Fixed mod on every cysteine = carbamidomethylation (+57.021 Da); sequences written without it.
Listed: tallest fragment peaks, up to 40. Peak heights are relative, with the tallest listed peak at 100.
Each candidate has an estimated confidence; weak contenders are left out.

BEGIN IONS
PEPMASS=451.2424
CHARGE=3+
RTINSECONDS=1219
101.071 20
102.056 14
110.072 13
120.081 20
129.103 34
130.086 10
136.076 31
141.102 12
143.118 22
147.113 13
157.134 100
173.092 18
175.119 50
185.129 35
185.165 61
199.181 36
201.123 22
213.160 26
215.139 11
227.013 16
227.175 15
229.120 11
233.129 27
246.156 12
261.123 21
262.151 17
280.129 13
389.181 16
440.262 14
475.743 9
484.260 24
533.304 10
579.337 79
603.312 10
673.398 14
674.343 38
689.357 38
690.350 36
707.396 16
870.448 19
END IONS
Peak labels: y1 +R (175.119), y5 (579.337), y6 +Q (707.396), y8++ +PY (484.260), b2 +AL (185.129), y4-NH3++ (233.129), y8-NH3++ (475.743), a2 (157.134), internal PY (261.123), internal PYQ (389.181), imm(Q) (101.071), imm(E) (102.056), imm(H) (110.072), imm(Y) (136.076)
Ranked matches:
  ALEAPYQPHAVR, probability 99%
Mods: none
Elemental formula: C61H94N18O17
Monoisotopic mass: 1350.7044 Da
Cleavages seen: 5 of 11
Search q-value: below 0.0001

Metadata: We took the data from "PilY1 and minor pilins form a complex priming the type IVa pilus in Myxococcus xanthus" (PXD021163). Species: Myxococcus xanthus DK 1622. Sample conditions: strain: DK1622 derivative. Proteolysis was carried out with trypsin. What were the spectra measured on? Q Exactive.